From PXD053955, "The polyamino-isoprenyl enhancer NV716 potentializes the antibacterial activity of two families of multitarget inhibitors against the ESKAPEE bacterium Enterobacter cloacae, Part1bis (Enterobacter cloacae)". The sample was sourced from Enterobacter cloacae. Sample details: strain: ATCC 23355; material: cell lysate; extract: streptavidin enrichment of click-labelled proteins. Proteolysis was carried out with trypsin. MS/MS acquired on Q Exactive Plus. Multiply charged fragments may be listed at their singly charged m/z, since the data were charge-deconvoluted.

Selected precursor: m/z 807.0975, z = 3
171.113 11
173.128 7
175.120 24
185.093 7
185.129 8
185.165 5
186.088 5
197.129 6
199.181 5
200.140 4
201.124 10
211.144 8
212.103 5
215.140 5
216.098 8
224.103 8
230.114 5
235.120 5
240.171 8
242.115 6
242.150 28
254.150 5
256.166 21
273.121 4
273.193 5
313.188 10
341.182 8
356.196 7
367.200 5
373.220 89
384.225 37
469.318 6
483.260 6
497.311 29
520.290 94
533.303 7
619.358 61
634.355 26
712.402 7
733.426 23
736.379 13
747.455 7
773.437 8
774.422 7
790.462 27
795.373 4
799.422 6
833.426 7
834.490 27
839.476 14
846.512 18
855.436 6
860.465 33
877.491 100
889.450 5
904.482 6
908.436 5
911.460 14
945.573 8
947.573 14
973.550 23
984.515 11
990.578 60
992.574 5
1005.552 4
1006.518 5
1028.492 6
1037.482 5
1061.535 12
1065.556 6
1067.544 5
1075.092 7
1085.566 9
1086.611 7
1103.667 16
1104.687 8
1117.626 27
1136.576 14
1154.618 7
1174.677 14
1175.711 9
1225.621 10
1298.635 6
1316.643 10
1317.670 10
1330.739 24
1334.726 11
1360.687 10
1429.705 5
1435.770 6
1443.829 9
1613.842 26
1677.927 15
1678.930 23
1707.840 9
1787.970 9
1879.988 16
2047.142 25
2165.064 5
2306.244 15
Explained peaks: 175.120 y1 +R; 373.220 y3 +PT; 520.290 y4 +F; 619.358 y5 +V; 790.462 y6 +K[Carbamyl]; 877.491 y7 +S; 990.578 y8 +L; 1103.667 y9 +L; 1334.726 y11 +C[Carbamidomethyl]A; 1435.770 y12 +T; 256.166 b3 +AAL; 384.225 b4 +Q; 497.311 b5 +I; 712.402 b7 +SQ; 984.515 b10 +SGQ; 1085.566 b11 +T; 1316.643 b13 +C[Carbamidomethyl]A; 1429.705 b14 +L; 356.196 y3-NH3; 773.437 y6-NH3; 860.465 y7-NH3; 973.550 y8-NH3; 367.200 b4-NH3; 1067.544 b11-H2O; 1298.635 b13-H2O; 469.318 a5; 173.128 int IS-CO; 185.129 int AL; 186.088 int GQ; 201.124 int IS; 212.103 int QT-H2O; 216.098 int SQ; 230.114 int QT; 242.150 int LQ; 273.121 int QSG; 313.188 int ALQ
Best match: AALQISQSGQTC[Carbamidomethyl]ALLSK[Carbamyl]VFPTR (90%)
Calculated mass: 2418.2689 Da
Measured neutral mass: 2418.271 Da
Residues whose order the peaks leave open: A1-L3, S6-Q7, S8-Q10, C12-A13, P20-T21